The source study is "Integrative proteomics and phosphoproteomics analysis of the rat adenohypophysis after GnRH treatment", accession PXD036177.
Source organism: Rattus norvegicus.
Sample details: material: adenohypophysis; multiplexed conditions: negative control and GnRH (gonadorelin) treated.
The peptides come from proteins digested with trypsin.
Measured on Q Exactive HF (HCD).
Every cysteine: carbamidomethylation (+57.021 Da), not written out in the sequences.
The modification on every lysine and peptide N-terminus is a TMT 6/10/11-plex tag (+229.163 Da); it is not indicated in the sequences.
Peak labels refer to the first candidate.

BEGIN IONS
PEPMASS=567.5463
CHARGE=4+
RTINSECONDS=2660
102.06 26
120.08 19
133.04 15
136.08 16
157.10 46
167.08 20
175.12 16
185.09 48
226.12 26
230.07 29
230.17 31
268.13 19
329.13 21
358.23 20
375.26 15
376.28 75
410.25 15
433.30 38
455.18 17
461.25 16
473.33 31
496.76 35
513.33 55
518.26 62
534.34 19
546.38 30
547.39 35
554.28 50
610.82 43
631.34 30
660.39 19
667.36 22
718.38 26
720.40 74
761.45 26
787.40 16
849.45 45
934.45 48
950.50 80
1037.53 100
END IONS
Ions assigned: 102.06 E immonium | 120.08 F immonium | 133.04 C(cam) immonium | 230.17 cleaved tag | 358.23 b1 | 376.28 y1 | 461.25 y5²⁺ | 496.76 y6²⁺ | 513.33 y2 | 518.26 b2 | 554.28 y7²⁺ | 610.82 y8²⁺ | 631.34 b3 | 667.36 y9²⁺ | 718.38 b4 | 761.45 y4 | 787.40 b5-H2O | 934.45 b6
Candidate peptides:
1. QCLSSELLDACTFHK, 0.99
Mods: only the fixed ones; Molecular formula: C92[13C]8H161N23[15N]2O30S2; Monoisotopic mass: 2266.1492 Da; Mass error: +3.1 ppm; Explained intensity: 45%; Cleavages seen: 12 of 14; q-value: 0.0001; Measured neutral mass: 2266.156 Da; Order taken from the database: S5-E6, T12-F13